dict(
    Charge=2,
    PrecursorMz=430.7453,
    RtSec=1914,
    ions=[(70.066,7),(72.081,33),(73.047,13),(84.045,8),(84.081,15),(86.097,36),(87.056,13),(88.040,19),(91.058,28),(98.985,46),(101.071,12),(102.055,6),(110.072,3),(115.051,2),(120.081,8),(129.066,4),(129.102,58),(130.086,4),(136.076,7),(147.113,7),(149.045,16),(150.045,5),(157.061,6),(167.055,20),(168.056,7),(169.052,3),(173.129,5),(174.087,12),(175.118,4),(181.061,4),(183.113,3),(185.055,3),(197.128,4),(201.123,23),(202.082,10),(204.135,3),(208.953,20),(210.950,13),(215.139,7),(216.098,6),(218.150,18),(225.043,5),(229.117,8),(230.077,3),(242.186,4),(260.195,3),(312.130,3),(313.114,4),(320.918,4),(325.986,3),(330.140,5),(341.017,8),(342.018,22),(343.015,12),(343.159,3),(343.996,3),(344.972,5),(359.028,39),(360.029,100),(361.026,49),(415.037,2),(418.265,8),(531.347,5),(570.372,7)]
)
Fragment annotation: y2 218.150 | y4 418.265 | y5 531.347 | b2 202.082 | b3 330.140 | y2-17 201.123 | b2-17 185.055 | b3-18 312.130 | b3-17 313.114 | a1 87.056 | a2 174.087 | imm(Q-17) 84.045 | imm(K-17) 84.081 | imm(L/I) 86.097 | imm(Q) 101.071
Matches:
1. NSQLSLKA (low)
Neutral mass: 859.476 Da

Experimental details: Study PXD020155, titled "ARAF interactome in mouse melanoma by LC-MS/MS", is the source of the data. This sample is of Mus musculus origin. Sample conditions: strain: NRAS-mutated mouse melanoma cells; material: cultured melanoma cells; medium: HAM F-12 with 10% fetal bovine serum; extract: anti-ARAF immunoprecipitation, on-bead tryptic digest. Protein digestion was performed with trypsin. Note that the data were acquired on Q Exactive HF-X with HCD fragmentation.